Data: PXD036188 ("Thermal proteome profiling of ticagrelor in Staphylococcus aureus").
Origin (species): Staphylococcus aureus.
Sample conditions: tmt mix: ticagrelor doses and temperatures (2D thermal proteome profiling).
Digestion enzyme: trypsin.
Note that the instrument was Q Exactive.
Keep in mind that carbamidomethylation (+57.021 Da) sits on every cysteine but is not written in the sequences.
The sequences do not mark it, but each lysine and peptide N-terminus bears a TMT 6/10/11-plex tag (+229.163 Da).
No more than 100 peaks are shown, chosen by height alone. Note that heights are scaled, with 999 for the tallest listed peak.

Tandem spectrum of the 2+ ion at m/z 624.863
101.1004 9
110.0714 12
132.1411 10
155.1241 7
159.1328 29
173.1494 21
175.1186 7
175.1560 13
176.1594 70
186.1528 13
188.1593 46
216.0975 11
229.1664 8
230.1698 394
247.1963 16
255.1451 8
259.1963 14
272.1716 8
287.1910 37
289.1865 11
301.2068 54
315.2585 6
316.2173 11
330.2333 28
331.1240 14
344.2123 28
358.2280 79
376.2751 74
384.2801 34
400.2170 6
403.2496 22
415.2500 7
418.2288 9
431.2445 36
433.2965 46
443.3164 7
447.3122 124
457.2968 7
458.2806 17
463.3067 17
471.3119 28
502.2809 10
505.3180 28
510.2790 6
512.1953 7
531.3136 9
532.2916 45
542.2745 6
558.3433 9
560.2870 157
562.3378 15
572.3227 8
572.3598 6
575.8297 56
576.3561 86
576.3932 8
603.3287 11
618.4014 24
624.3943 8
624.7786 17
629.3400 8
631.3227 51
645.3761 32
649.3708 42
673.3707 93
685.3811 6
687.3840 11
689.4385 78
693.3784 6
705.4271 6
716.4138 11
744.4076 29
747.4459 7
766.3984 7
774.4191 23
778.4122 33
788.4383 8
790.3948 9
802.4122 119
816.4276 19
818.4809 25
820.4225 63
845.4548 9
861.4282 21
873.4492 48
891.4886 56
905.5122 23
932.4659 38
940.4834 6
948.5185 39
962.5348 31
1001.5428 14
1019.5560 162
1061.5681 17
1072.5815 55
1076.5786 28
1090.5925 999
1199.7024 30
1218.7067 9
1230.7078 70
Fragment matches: 230.1698 is intact tag; 315.2585 is a1; 376.2751 is y1; 443.3164 is a2; 447.3122 is y2; 471.3119 is b2; 558.3433 is b3; 562.3378 is y3; 673.3707 is y4-18; 687.3840 is b4; 774.4191 is a5; 778.4122 is y5; 802.4122 is b5; 845.4548 is a6; 873.4492 is b6
Sequences that fit:
#1 LQSEDAK, moderate, 75%
#2 QLSEDAK, very low, 5%
The order of two neighbouring residues is in doubt.
Neutral mass: 1247.711 Da